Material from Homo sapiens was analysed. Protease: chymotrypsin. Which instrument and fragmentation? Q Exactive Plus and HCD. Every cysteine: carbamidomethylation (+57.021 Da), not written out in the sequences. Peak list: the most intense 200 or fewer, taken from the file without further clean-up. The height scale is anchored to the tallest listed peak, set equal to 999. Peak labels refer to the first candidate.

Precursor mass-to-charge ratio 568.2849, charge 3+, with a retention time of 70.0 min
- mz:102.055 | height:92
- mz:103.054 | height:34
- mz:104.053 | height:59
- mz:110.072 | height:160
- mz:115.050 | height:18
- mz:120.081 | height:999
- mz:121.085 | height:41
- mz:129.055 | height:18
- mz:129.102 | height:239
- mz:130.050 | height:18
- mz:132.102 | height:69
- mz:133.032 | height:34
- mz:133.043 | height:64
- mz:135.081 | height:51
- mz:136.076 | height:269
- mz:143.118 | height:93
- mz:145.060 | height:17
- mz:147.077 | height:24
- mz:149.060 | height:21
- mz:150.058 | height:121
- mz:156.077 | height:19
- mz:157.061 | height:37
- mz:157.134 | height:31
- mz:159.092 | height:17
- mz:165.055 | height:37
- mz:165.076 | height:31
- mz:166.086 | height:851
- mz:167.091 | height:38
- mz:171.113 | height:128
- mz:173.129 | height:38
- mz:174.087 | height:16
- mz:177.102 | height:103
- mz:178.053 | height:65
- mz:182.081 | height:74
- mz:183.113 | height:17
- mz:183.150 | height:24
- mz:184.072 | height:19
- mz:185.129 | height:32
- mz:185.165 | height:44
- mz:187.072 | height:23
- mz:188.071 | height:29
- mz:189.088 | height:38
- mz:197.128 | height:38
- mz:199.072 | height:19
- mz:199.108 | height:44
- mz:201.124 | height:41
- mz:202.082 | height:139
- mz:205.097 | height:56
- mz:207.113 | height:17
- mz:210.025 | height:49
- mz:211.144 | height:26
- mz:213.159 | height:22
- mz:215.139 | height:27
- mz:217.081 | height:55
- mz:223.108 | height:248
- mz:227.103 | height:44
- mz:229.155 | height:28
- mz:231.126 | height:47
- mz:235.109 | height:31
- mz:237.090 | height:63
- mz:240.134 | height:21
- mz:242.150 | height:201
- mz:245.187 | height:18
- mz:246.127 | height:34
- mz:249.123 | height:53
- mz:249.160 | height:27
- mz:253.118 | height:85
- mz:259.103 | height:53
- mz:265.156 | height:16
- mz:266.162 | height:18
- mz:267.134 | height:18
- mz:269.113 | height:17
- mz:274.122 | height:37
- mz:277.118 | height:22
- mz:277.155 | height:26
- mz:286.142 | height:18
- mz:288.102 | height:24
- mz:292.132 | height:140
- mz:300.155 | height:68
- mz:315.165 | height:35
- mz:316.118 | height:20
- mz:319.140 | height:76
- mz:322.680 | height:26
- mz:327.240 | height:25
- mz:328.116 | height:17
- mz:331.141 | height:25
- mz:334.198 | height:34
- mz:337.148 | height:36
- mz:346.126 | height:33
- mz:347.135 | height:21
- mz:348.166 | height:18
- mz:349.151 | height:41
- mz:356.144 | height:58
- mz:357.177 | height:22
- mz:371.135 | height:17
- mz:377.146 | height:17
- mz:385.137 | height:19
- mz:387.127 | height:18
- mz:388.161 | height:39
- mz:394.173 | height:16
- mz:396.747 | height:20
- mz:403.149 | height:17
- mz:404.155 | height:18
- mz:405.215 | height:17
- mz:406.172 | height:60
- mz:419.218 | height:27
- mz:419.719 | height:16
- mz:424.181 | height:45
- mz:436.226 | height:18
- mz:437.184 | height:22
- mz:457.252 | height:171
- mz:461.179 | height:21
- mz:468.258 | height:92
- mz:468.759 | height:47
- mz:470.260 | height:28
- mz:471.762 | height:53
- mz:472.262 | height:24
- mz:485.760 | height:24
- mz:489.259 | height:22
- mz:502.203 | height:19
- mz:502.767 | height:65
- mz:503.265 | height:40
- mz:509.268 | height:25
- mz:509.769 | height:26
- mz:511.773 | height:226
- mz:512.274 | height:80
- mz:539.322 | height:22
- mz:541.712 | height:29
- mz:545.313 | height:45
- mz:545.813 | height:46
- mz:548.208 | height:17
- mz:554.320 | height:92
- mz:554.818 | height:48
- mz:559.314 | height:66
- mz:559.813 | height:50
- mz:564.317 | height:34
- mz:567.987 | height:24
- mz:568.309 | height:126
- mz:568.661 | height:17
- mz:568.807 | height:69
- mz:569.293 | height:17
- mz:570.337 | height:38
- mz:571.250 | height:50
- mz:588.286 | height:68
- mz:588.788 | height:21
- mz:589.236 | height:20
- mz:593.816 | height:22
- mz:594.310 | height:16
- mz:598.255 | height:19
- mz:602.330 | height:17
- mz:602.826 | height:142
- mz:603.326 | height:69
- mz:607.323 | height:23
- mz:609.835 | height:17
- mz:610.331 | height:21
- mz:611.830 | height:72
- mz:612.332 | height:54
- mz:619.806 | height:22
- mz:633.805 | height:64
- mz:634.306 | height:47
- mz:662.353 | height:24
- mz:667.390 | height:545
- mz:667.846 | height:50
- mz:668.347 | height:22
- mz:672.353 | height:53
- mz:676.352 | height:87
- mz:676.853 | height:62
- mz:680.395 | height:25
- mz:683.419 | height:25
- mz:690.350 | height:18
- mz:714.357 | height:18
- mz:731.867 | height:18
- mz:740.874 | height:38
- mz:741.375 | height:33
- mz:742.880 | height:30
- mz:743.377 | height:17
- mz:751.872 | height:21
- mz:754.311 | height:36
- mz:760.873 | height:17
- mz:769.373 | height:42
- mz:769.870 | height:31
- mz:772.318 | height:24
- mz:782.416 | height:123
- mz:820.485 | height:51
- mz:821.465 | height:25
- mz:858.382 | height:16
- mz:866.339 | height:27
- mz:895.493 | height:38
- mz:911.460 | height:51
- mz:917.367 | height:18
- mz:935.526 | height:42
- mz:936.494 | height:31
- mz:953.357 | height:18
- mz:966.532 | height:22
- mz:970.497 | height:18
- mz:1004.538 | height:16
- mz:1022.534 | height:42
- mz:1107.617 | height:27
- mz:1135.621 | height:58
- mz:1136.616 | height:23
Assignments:
166.086,y1
223.108,y2
202.082,b2
315.165,b3
570.337,b5
683.419,b6
820.485,b7
468.258,b8++
1022.534,b9
511.773,b9++
1135.621,b10
611.830,b11++
676.352,b12++
740.874,b13++
205.097,y2-H2O
742.880,y13-NH3++
184.072,b2-H2O
277.155,b5-NH3++
502.767,b9-H2O++
559.314,b10-H2O++
602.826,b11-H2O++
731.867,b13-H2O++
760.873,b14-NH3++
174.087,a2
173.129,int(SI-CO)
183.113,int(SI-H2O)
185.165,int(IV-CO)
187.072,int(EG)
189.088,int(SE-CO)
199.072,int(SE-H2O)
201.124,int(SI)
213.159,int(IV)
217.081,int(SE)
328.116,int(SEE-H2O)
346.126,int(SEE)
403.149,int(SEEG)
102.055,imm. E
110.072,imm. H
120.081,imm. F
121.085,imm. F isotope
167.091,y1 isotope
468.759,b8++ isotope
503.265,b9-H2O++ isotope
512.274,b9++ isotope
559.813,b10-H2O++ isotope
603.326,b11-H2O++ isotope
612.332,b11++ isotope
676.853,b12++ isotope
741.375,b13++ isotope
743.377,y13-NH3++ isotope
1136.616,b10 isotope
Leading candidate: SNIVRLHDSISEEGF - 99%
Mods: none; Chemical formula: C73H115N21O26; Bonds covered: 12 of 14; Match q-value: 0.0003; Source protein: Calcium/calmodulin-dependent protein kinase type II subunit beta (CAMK2B, Q13554); Residues the ladder does not order: S1-N2, V4-R5